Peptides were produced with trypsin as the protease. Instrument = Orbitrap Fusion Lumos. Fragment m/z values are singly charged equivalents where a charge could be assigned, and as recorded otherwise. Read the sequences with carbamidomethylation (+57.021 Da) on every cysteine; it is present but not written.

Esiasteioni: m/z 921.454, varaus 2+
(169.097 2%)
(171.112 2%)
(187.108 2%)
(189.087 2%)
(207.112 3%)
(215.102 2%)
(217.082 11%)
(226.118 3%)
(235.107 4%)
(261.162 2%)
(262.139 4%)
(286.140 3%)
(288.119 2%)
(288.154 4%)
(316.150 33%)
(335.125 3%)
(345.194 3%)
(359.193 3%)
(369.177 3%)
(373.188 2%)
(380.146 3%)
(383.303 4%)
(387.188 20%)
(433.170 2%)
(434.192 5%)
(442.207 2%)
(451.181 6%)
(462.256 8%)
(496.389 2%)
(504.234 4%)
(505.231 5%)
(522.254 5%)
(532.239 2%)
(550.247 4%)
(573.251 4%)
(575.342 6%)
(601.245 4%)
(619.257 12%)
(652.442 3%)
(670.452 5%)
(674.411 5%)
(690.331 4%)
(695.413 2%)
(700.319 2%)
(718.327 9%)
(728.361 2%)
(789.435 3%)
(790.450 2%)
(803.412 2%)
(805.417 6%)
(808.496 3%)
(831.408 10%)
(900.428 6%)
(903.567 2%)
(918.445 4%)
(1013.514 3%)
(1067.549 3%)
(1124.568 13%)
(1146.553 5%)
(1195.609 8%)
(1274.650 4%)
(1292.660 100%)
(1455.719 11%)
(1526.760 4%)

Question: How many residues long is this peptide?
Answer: Residues: 17.

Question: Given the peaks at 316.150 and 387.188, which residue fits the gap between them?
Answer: The peaks are 71.038 apart, matching alanine (A) with residue mass 71.037.

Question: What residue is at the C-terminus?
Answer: K, lysine.

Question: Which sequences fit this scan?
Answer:
- TDVAYPAGFMDVISIDK, probability 99%

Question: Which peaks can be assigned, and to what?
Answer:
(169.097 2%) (PA internal)
(171.112 2%) (VA internal)
(187.108 2%) (DV-CO internal)
(189.087 2%) (a2)
(207.112 3%) (AY-CO internal)
(215.102 2%) (DV internal)
(217.082 11%) (b2)
(226.118 3%) (PAG internal)
(235.107 4%) (AY internal)
(261.162 2%) (unassigned)
(262.139 4%) (y2)
(286.140 3%) (DVA internal)
(288.119 2%) (unassigned)
(288.154 4%) (a3)
(316.150 33%) (b3)
(335.125 3%) (unassigned)
(345.194 3%) (unassigned)
(359.193 3%) (a4)
(369.177 3%) (b4-H2O)
(373.188 2%) (PAGF internal)
(380.146 3%) (unassigned)
(383.303 4%) (unassigned)
(387.188 20%) (b4)
(433.170 2%) (unassigned)
(434.192 5%) (unassigned)
(442.207 2%) (unassigned)
(451.181 6%) (unassigned)
(462.256 8%) (y4)
(496.389 2%) (unassigned)
(504.234 4%) (unassigned)
(505.231 5%) (unassigned)
(522.254 5%) (a5)
(532.239 2%) (b5-H2O)
(550.247 4%) (b5)
(573.251 4%) (unassigned)
(575.342 6%) (y5)
(601.245 4%) (unassigned)
(619.257 12%) (PAGFMD internal)
(652.442 3%) (unassigned)
(670.452 5%) (unassigned)
(674.411 5%) (y6)
(690.331 4%) (unassigned)
(695.413 2%) (unassigned)
(700.319 2%) (unassigned)
(718.327 9%) (unassigned)
(728.361 2%) (y13^2)
(789.435 3%) (y7)
(790.450 2%) (unassigned)
(803.412 2%) (unassigned)
(805.417 6%) (unassigned)
(808.496 3%) (unassigned)
(831.408 10%) (unassigned)
(900.428 6%) (unassigned)
(903.567 2%) (unassigned)
(918.445 4%) (unassigned)
(1013.514 3%) (unassigned)
(1067.549 3%) (y9)
(1124.568 13%) (y10)
(1146.553 5%) (unassigned)
(1195.609 8%) (y11)
(1274.650 4%) (y12-H2O)
(1292.660 100%) (y12)
(1455.719 11%) (y13)
(1526.760 4%) (y14)